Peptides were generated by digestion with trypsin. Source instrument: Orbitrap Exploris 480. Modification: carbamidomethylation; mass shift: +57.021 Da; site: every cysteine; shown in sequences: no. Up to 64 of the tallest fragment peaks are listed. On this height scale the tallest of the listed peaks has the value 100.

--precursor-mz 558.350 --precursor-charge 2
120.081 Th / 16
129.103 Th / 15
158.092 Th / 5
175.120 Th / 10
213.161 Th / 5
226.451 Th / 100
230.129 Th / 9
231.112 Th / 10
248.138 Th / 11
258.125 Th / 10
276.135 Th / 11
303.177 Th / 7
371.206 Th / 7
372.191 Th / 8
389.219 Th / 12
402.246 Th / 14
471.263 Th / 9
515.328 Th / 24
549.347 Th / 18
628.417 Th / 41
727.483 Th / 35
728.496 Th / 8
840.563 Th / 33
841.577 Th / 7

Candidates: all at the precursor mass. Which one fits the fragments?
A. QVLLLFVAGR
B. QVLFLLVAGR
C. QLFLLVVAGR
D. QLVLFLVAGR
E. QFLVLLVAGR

Final answer: E, QFLVLLVAGR. For the b and y ions, the match counts are 3 for A, 5 for B, 5 for C, 4 for D and 9 for E.

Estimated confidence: 99%
Explained peaks: F immonium 120.081, y1-NH3+ 158.092, y1+ 175.120, internal-LV 213.161, a2+ 248.138, b2-H2O+ 258.125, b2+ 276.135, y3+ 303.177, b3-H2O+ 371.206, b3-NH3+ 372.191, b3+ 389.219, y4+ 402.246, b4-NH3+ 471.263, y5+ 515.328, precursor-H2O++ 549.347, y6+ 628.417, y7+ 727.483, y8+ 840.563